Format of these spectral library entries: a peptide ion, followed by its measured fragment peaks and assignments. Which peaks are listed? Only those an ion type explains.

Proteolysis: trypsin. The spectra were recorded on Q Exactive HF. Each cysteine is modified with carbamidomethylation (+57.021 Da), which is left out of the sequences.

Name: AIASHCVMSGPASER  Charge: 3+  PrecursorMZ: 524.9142
<peaks>
110.072:1000 [immonium H]
157.133:972 [a2]
175.119:688 [y1]
185.128:490 [b2]
462.239:422 [y4]
559.283:492 [y5]
616.297:158 [y6]
694.804:126 [y13++]
703.345:777 [y7]
739.352:118 [b7]
834.387:291 [y8]
1093.479:267 [y10]
</peaks>
Est. probability: 0.99

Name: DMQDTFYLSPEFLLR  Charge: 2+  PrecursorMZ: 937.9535
<peaks>
136.076:201 [immonium Y]
175.119:218 [y1]
219.080:276 [a2]
227.103:63 [int PE]
244.093:207 [int QD]
247.074:97 [b2]
288.205:52 [y2]
375.133:111 [b3]
548.356:89 [y4]
573.203:68 [b5-H2O]
591.207:70 [b5]
720.263:70 [b6-H2O]
774.448:647 [y6]
861.477:1000 [y7]
974.569:591 [y8]
1137.624:796 [y9]
1284.706:461 [y10]
1385.723:295 [y11]
1500.752:237 [y12]
</peaks>
Est. probability: 0.99